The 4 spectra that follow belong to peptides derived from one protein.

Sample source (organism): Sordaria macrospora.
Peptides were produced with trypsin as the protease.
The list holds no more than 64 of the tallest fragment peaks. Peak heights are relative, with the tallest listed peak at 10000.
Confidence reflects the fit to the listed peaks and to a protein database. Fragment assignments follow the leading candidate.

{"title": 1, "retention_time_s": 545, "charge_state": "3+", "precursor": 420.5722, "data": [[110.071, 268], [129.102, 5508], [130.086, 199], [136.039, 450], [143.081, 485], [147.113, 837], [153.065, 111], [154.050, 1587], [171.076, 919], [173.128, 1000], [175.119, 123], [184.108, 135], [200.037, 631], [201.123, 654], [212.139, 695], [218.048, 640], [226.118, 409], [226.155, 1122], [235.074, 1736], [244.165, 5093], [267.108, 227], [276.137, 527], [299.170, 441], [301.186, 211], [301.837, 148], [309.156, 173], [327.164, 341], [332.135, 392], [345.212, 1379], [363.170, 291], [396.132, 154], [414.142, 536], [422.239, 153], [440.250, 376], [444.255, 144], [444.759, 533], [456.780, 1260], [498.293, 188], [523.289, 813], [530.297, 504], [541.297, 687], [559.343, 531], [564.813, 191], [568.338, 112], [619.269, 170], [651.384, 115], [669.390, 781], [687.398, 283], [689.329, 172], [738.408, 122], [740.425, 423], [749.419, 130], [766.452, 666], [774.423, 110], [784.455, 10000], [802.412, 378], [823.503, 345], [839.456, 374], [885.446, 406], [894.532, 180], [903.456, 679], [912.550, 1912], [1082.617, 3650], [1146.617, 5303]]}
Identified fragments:
- y1 +K, 147.113
- y2 +P, 244.165
- y3 +T, 345.212
- y5 +TI, 559.343
- y6 +Q, 687.398
- y7 +P, 784.455
- y8 +K, 912.550
- y8++, 456.780
- y9++ +M[Oxidation], 530.297
- y10 +S, 1146.617
- b2 +IS, 201.123
- b7, 802.412
- y1-H2O, 129.102
- y1-NH3, 130.086
- y2-H2O, 226.155
- y6-H2O, 669.390
- y7-H2O, 766.452
- y8-H2O, 894.532
- y9-CH4SO++, 498.293
- y10-CH4SO, 1082.617
- b7-CH4SO, 738.408
- a2, 173.128
- int. PQ, 226.118
- int. SM[Oxidation], 235.074
- int. M[Oxidation]K, 276.137
- int. PQT-H2O, 309.156
- int. PQT, 327.164
- int. SM[Oxidation]K, 363.170
- int. PQTI, 440.250
- int. PQTIT, 541.297
Putative peptide: ISM[Oxidation]KPQTITPK (99%)

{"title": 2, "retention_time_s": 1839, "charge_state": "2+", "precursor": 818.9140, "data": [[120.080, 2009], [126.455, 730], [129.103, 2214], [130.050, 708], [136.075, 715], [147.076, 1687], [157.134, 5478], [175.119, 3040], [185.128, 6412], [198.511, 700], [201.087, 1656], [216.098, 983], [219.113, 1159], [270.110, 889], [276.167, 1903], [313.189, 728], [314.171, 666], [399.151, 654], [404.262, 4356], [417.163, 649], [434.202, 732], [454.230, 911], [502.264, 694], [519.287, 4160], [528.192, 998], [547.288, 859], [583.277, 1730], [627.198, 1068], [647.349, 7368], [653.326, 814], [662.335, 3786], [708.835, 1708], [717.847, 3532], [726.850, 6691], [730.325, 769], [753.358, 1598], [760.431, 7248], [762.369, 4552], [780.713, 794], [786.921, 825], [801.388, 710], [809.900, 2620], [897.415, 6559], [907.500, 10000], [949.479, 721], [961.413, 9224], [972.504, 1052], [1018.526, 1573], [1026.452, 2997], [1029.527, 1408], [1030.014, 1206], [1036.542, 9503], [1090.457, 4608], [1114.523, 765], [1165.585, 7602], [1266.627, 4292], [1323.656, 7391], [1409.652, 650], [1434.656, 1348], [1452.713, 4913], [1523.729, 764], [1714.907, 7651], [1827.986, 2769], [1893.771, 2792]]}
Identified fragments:
- y1 +R, 175.119
- y2 +T, 276.167
- y3 +K, 404.262
- y4 +D, 519.287
- y5 +Q, 647.349
- y6 +I, 760.431
- y7 +F, 907.500
- y8 +E, 1036.542
- y9 +E, 1165.585
- y10 +T, 1266.627
- y11 +G, 1323.656
- y11++, 662.335
- y12++ +E, 726.850
- y13 +A, 1523.729
- y13++, 762.369
- b2 +IA, 185.128
- b3 +E, 314.171
- b7, 730.325
- y4-NH3, 502.264
- y8-H2O, 1018.526
- y11-H2O++, 653.326
- y12-H2O++, 717.847
- y13-H2O++, 753.358
- b5-H2O, 454.230
- b6-H2O, 583.277
- a2, 157.134
- precursor-H2O++, 809.900
- int. AE, 201.087
- int. EGTE, 417.163
- immonium F, 120.080
Putative peptide: IAEGTEEFIQDKTR (99%)

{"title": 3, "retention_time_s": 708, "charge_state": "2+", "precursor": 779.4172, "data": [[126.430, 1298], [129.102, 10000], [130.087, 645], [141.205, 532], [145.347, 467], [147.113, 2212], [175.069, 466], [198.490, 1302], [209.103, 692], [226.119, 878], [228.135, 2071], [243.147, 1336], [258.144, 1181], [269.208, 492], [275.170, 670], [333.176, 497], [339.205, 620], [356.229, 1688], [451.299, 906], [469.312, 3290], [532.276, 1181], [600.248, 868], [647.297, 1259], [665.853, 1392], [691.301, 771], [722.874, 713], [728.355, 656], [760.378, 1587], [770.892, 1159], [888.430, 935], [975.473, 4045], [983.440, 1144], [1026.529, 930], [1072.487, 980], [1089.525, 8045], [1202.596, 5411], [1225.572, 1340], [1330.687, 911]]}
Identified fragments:
- y1 +K, 147.113
- y2 +Q, 275.170
- y4 +QE, 532.276
- y5 +D, 647.297
- y6 +L, 760.378
- y7 +Q, 888.430
- y8 +S, 975.473
- y9 +N, 1089.525
- y10 +L, 1202.596
- y11 +K, 1330.687
- y11++, 665.853
- y12++ +N, 722.874
- b2 +IN, 228.135
- b3 +K, 356.229
- b4 +L, 469.312
- y1-H2O, 129.102
- y1-NH3, 130.087
- y2-NH3, 258.144
- y9-NH3, 1072.487
- b3-NH3, 339.205
- b4-H2O, 451.299
- precursor-NH3++, 770.892
- int. NK, 243.147
Putative peptide: INKLNSQLDQEQK (99%)

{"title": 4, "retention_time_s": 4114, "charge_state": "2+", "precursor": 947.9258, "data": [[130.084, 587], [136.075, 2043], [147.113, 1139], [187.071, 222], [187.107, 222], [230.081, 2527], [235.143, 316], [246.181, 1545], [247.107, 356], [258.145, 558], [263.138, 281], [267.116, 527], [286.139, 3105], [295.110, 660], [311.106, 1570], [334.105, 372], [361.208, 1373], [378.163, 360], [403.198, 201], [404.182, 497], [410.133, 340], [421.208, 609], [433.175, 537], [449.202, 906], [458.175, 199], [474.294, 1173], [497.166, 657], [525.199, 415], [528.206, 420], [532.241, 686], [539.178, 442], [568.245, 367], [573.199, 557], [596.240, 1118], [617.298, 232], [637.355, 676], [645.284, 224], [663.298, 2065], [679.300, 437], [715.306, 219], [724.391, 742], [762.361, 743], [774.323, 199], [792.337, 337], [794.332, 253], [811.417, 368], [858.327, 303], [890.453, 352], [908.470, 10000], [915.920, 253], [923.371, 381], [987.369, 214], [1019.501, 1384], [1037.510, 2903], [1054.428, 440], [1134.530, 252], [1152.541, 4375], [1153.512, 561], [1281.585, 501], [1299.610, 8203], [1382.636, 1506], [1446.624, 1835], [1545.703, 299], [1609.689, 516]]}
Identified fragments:
- y1 +K, 147.113
- y2 +V, 246.181
- y3 +D, 361.208
- y4 +L, 474.294
- y5 +Y, 637.355
- y6 +S, 724.391
- y7 +S, 811.417
- y8 +P, 908.470
- y9 +E, 1037.510
- y10 +D, 1152.541
- y11 +F, 1299.610
- b2 +AD, 187.071
- b3 +V, 286.139
- b4 +Y, 449.202
- b5 +M[Oxidation], 596.240
- b7 +FD, 858.327
- b8 +E, 987.369
- y1-NH3, 130.084
- y8-H2O, 890.453
- y9-H2O, 1019.501
- y10-H2O, 1134.530
- y12-CH4SO, 1382.636
- y12-NH3++, 715.306
- y13-CH4SO, 1545.703
- b5-CH4SO, 532.241
- b7-CH4SO, 794.332
- b8-CH4SO, 923.371
- a3, 258.145
- a4, 421.208
- a5, 568.245
- precursor-CH4SO++, 915.920
- int. VY-CO, 235.143
- int. VY, 263.138
- int. M[Oxidation]F-CO, 267.116
- int. M[Oxidation]F, 295.110
- int. YM[Oxidation], 311.106
- int. DVY, 378.163
- int. YM[Oxidation]F, 458.175
- int. DVYM[Oxidation], 525.199
- int. M[Oxidation]FDE, 539.178
- int. YM[Oxidation]FD, 573.199
- int. PSSYLD, 663.298
- immonium Y, 136.075
Putative peptide: ADVYM[Oxidation]FDEPSSYLDVK (99%)

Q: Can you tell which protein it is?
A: ABC transporter domain-containing protein (SMACR_02792, A0A8S8ZVH1).

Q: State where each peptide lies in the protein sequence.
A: ADVYMFDEPSSYLDVK (140-155), IAEGTEEFIQDKTR (238-251), ISMKPQTITPK (314-324), INKLNSQLDQEQK (482-494).

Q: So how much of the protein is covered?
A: The protein has 509 residues and they cover 54 of them (11%).